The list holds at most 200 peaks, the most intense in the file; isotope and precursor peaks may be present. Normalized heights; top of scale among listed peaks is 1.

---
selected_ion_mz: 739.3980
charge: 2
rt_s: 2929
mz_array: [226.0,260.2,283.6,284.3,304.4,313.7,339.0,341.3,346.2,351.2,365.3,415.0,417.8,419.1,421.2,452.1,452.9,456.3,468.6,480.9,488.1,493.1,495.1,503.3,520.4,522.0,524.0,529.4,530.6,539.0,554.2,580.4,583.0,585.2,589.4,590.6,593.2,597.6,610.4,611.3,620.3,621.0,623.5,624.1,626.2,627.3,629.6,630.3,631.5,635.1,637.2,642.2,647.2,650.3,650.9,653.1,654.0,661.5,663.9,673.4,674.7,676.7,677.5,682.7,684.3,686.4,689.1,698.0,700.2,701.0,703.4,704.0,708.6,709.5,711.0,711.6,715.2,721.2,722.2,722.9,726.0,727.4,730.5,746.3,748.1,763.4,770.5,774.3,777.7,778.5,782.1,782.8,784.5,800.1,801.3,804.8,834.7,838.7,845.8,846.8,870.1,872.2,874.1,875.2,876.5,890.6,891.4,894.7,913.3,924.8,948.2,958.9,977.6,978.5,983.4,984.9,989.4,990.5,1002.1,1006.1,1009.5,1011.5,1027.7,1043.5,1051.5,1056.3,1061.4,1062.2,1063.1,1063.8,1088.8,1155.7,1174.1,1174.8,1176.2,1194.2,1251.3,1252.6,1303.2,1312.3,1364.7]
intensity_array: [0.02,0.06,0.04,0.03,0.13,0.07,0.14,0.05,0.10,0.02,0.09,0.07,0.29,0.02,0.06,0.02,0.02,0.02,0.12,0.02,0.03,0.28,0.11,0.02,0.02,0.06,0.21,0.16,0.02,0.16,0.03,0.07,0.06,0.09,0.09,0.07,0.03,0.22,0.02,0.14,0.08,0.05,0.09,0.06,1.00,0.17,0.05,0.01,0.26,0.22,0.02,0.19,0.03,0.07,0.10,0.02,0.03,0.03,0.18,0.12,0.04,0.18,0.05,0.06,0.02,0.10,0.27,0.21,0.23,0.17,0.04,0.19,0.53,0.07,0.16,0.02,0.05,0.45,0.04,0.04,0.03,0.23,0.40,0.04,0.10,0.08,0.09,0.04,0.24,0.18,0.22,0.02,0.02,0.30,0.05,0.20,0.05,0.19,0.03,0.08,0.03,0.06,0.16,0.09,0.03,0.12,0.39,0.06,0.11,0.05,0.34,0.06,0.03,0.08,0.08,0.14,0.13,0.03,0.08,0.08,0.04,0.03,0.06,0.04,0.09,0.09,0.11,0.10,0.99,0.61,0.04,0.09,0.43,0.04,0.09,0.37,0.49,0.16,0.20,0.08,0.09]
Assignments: {"891.4": "y7", "1006.1": "y8 +D", "1063.1": "y9 +G", "1194.2": "y10 +M", "597.6": "y10²⁺", "1251.3": "y11 +G", "626.2": "y11²⁺", "1364.7": "y12 +L", "415.0": "b4", "700.2": "b7 +GDL", "948.2": "b9 +M[Oxidation]T", "1061.4": "b10 +L", "730.5": "prec-H2O²⁺"}
Leading candidate: ILGMGDLM[Oxidation]TLIER [99%]
Mods: oxidation on M8 | Elemental formula: C63H112N16O20S2 | Precursor mass error: +9.1 ppm | Bonds covered: 9 of 12 | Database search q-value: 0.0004 | Organism: Trichococcus patagoniensis

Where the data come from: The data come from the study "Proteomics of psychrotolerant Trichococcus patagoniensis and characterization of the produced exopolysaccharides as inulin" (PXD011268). organism=Trichococcus patagoniensis. The sample: strain: DSM 18806T; material: cells; treatment: growth at 30 °C; extract: French press lysate, in-gel tryptic digest; fraction: gel slice b. Digestion protease: trypsin. Mass spectrometer: LTQ Orbitrap. Fragmentation method: CID. Expect fragment mass errors of up to 0.5 m/z.